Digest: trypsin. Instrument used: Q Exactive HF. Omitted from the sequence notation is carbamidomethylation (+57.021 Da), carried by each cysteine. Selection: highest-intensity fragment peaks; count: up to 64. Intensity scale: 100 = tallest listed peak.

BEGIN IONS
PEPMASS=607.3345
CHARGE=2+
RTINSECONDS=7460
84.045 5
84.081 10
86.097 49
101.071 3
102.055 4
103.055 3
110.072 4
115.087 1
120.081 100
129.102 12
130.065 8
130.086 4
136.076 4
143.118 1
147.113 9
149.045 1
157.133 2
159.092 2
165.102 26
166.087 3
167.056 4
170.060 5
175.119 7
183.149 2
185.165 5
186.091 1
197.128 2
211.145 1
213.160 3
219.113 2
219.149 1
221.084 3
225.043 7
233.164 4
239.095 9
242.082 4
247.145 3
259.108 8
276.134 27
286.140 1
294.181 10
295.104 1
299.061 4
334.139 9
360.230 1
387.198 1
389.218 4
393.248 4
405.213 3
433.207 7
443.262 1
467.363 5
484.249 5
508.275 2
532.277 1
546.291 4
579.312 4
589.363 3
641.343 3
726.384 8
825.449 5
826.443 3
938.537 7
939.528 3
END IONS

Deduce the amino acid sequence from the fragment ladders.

Precursor record: m/z 607.3345 | charge 2+ | neutral mass 1212.654 Da.

The y-ion series, read from the C-terminus, with a start of 19.018 (water plus a proton):
y1 147.113: +128.095 = K
y2 294.181: +147.068 = F
y3 393.248: +99.067 = V
y4 508.275: +115.027 = D
y5 579.312: +71.037 = A
y6 726.384: +147.072 = F
y7 825.449: +99.065 = V
y8 938.537: +113.088 = L/I
Remainder from the last y ion to MH+: 275.12 = perhaps F + Q, or K + M(+15.99) (order unknown)

Here is the b series, read from the N-terminus and starting from a proton (1.007):
b2 276.134: +275.127 = perhaps F + Q, or K + M(+15.99) (order unknown)
b3 389.218: +113.084 = L/I

Sequence with mass gaps: <275.127>LVFADVFK. L is written for L/I.

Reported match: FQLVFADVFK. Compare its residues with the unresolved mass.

The gap of 275.127 is FQ, calculated 275.127.
Its calculated mass is 1212.654 Da, and the precursor gives 1212.654.

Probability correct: 99%
Identified fragments: imm. Q-NH3 = 84.045, imm. K-NH3 = 84.081, imm. L/I = 86.097, imm. Q = 101.071, imm. F = 120.081, y1-H2O = 129.102, y1-NH3 = 130.086, y1 = 147.113, internal LV-CO = 185.165, internal LV = 213.160, internal FA = 219.113, internal VF-CO = 219.149, internal VF = 247.145, b2-NH3 = 259.108, b2 = 276.134, internal ADV = 286.140, y2 = 294.181, internal FAD = 334.139, internal LVF = 360.230, b3 = 389.218, y3 = 393.248, internal VFAD = 433.207, y4 = 508.275, y5 = 579.312, y6 = 726.384, y7 = 825.449, y8 = 938.537